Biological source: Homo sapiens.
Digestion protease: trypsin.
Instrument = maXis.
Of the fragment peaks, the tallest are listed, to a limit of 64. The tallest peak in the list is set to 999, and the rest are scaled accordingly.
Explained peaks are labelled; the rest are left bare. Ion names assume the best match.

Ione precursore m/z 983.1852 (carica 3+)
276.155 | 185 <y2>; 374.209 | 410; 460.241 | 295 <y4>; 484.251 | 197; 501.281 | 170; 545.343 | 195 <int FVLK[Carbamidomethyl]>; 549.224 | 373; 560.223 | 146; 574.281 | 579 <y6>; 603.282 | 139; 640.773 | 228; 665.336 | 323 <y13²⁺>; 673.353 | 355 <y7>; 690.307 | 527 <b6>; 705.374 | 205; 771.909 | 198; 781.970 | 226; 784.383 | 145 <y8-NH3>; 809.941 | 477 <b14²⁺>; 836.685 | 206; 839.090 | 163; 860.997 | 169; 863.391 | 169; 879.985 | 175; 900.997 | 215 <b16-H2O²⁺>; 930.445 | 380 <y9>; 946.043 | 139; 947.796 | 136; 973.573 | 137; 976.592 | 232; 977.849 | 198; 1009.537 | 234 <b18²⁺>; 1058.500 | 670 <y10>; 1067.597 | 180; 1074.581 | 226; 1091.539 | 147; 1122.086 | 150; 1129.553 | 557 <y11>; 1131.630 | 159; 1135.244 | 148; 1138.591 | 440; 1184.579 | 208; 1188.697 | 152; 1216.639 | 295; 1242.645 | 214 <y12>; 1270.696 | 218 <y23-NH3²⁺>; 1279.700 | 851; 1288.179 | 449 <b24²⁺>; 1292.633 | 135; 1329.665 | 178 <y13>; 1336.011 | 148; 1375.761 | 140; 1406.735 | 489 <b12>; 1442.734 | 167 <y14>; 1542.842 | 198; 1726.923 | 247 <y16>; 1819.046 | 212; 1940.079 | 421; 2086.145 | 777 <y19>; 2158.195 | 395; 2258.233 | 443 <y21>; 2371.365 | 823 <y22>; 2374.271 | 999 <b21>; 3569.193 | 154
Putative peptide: DSSTWLTAFVLK[Carbamidomethyl]VLSLAQEQVGGSPEK (confidence 85%)
Chemical formula: C132H211N33O43; Calculated monoisotopic mass: 2946.5339 Da; Matched intensity: 54%; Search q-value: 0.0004; Order taken from the database: D1-W5, T7-A8, F9-L11, E19-Q20, E26-K27